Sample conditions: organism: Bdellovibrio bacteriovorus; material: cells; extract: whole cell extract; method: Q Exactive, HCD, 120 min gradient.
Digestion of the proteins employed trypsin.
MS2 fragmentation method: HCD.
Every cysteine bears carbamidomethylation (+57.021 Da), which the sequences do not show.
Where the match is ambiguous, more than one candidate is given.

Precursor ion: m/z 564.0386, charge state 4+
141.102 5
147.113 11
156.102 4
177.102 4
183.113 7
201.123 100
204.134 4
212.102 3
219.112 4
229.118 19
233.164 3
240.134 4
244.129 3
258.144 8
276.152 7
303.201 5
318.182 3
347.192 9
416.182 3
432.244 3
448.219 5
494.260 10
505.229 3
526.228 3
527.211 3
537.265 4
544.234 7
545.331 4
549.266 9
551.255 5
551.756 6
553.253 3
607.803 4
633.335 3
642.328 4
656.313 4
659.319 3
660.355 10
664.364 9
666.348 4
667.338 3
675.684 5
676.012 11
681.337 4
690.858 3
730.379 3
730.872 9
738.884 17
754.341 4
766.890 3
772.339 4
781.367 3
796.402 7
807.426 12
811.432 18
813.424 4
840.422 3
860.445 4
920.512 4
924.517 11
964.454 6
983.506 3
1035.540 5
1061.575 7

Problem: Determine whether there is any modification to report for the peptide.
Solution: None.

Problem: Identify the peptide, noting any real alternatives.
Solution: DLTGFKDPNGFHLFVAFAEK
Est. probability: 0.99

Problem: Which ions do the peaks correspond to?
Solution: 201.12 a2 | 229.12 b2 | 811.43 y7 | 738.88 y13++ | 147.11 y1 | 924.52 y8 | 494.26 y4 | 664.36 y6 | 347.19 y3 | 258.14 y2-H2O | 796.40 y14++ | 276.15 y2 | 1061.58 y9 | 675.68 y18+++ | 448.22 internal GFKD | 219.11 internal AF | 656.31 b12-H2O++ | 860.45 y15++ | 318.18 internal FVA | 553.25 internal PNGFH | 244.13 internal KD | 212.10 internal PN | 633.34 y11++

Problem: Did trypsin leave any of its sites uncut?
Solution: The count is 1, after K6.

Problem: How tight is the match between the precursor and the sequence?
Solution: The calculated m/z comes out at 564.0389, for an error of -0.6 ppm.